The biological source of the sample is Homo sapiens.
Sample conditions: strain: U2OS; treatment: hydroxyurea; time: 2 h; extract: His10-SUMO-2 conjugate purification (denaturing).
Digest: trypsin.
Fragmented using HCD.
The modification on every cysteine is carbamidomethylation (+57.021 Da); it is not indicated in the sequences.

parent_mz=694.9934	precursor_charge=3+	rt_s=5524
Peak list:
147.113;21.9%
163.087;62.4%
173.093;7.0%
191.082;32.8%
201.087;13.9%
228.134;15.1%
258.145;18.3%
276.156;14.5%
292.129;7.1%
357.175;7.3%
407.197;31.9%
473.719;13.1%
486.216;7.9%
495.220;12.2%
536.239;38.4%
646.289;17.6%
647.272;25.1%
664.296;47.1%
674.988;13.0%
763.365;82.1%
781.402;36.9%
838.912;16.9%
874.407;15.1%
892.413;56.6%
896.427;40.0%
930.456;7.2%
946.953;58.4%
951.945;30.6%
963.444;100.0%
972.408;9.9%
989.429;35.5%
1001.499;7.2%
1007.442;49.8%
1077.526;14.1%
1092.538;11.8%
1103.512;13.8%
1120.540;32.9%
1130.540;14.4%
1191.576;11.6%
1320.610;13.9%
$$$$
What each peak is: 147.11 [y1+ +K] | 276.16 [y2+ +E] | 407.20 [y3+ +M] | 536.24 [y4+ +E] | 664.30 [y5+ +Q] | 763.37 [y6+ +V] | 892.41 [y7+ +E] | 963.44 [y8+ +A] | 781.40 [y13++] | 838.91 [y14++ +D] | 896.43 [y15++ +D] | 946.95 [y16++ +T] | 191.08 [b1+ +[Carbamyl]-F] | 292.13 [b2+ +T] | 1007.44 [b8+] | 1120.54 [b9+ +I] | 1191.58 [b10+ +A] | 1320.61 [b11+ +E] | 258.15 [y2-H2O+] | 646.29 [y5-H2O+] | 647.27 [y5-NH3+] | 874.41 [y7-H2O+] | 473.72 [y8-NH3++] | 989.43 [b8-H2O+] | 495.22 [b8-H2O++] | 1103.51 [b9-NH3+] | 163.09 [a1+] | 1092.54 [a9+] | 173.09 [int. AE-CO] | 201.09 [int. AE] | 228.13 [int. VQ] | 357.18 [int. EVQ]
Possible peptides:
#1 [Carbamyl]-FTDDLRESIAEVQEMEK (near certain, 99%)
Modifications: carbamylation on the N-terminus; Chemical formula: C87H139N23O34S; Theoretical neutral mass: 2081.9575 Da; Mass error: +0.4 ppm; Share of listed intensity explained: 90%; Cleavages seen: 13 of 16; From protein: IQ motif and SEC7 domain-containing protein 1 (IQSEC1, Q6DN90); Location: 853-869; Observed mass: 2081.958 Da; Order taken from the database: L5-S8